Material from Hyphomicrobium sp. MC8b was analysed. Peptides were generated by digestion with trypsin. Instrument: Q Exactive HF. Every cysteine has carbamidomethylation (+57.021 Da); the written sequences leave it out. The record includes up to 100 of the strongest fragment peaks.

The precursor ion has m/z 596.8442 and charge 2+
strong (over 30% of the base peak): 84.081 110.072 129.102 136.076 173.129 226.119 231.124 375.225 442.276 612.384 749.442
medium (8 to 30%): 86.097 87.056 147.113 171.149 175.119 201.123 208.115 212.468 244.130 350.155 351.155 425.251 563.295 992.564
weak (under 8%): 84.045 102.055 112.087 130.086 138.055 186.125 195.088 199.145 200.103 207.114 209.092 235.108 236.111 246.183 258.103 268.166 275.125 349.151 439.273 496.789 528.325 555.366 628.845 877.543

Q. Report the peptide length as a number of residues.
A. The peptide has 11 residues.

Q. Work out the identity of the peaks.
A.
  84.081 immonium K-NH3
  86.097 immonium L/I
  110.072 immonium H
  112.087 immonium R-NH3
  173.129 a2
  175.119 y1
  195.088 int. HG
  201.123 b2
  244.130 int. DK
  268.166 int. GLP
  375.225 y7^2
  425.251 y4-NH3
  439.273 y8^2
  442.276 y4
  496.789 y9^2
  555.366 y5
  563.295 b5-H2O
  612.384 y6
  749.442 y7
  877.543 y8
  992.564 y9

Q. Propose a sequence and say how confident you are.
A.
#1 SIDKHGLPGLR | 0.99

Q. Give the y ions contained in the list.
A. y1, y4, y5, y6, y7, y8 and y9.

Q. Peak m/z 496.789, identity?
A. m/z 496.789: y9^2, the last 9 residues (DKHGLPGLR), charge 2+.